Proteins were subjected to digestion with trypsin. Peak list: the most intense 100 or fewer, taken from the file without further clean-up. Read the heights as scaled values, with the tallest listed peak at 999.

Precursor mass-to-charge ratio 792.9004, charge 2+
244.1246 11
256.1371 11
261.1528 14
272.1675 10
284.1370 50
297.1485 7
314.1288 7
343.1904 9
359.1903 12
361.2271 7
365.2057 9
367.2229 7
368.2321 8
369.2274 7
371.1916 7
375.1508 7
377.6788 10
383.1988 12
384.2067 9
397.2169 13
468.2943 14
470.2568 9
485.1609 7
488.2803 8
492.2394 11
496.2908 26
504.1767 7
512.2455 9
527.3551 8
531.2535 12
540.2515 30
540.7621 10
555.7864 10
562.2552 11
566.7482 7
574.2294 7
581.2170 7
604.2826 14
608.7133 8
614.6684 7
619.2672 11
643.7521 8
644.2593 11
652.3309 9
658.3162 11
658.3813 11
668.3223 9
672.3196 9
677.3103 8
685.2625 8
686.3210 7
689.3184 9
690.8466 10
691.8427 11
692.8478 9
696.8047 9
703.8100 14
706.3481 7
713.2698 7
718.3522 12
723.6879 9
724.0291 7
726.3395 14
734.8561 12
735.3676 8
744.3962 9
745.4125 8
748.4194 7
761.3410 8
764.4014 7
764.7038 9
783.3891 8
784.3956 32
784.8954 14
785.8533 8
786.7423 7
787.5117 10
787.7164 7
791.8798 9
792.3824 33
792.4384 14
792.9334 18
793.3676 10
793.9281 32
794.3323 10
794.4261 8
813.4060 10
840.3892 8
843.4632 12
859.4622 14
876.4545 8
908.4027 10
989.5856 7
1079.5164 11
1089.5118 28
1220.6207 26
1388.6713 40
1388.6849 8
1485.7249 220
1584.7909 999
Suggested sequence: VPWIDDNGTVQVNK
Confidence in the match: good, 90%
Other candidates: none in contention
PTMs: none | Error: -5.1 ppm | Intensity explained: 64% | Observed mass: 1583.786 Da | Order taken from the database: G8-V10, Q11-V12, N13-K14
Annotated peaks: 1584.79 -> parent, 1485.72 -> y13, 1388.67 -> y12, 784.40 -> parent-NH3^2+, 1089.51 -> y10, 496.29 -> b4, 726.34 -> b6, 784.90 -> parent-NH3^2+ iso1, 261.15 -> y2, 468.29 -> a4, 859.46 -> y8, 734.86 -> y13-NH3^2+, 383.20 -> b3, 244.12 -> y2-NH3, 1079.52 -> b10-H2O, 512.25 -> internal PWID, 343.19 -> y3-NH3, 488.28 -> y4, 745.41 -> y7, 840.39 -> b7, 686.32 -> y12-NH3^2+